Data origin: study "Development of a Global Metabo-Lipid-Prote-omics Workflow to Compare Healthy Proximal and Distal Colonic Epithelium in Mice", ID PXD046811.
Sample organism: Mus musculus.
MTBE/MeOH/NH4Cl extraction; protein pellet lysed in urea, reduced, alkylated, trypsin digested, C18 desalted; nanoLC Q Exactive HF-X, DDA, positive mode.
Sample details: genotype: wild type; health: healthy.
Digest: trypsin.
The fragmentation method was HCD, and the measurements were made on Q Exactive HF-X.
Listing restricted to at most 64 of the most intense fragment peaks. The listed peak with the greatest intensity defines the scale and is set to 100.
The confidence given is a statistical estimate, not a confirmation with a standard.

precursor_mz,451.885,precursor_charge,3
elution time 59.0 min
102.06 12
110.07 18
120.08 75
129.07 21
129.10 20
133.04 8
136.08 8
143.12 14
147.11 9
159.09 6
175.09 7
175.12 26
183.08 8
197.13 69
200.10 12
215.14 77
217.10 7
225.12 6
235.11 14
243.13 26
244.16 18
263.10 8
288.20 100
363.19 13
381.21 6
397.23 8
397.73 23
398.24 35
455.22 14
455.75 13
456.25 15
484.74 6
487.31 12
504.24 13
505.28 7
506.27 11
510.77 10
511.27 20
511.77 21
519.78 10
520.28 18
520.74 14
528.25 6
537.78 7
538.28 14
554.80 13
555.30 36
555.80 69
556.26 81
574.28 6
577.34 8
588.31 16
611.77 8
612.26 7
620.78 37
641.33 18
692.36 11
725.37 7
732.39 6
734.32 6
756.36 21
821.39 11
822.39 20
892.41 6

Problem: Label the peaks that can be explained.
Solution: 175.12 -> y1 +R; 487.31 -> y4 +GVR; 244.16 -> y4^2; 455.22 -> y7^2 +C[+57.0215]FD; 520.74 -> y8^2 +M; 556.26 -> y9^2 +A; 620.78 -> y10^2 +E; 243.13 -> b2 +LE; 732.39 -> y6-NH3; 892.41 -> y7-NH3; 611.77 -> y10-H2O^2; 612.26 -> y10-NH3^2; 225.12 -> b2-H2O; 215.14 -> a2; 102.06 -> immonium E; 120.08 -> immonium F; 133.04 -> immonium C(cam)

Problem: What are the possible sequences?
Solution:
* LEAMC[+57.0215]FDGVRR | confident, 99%

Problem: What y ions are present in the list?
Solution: y1, y4, y7, y8, y9 and y10.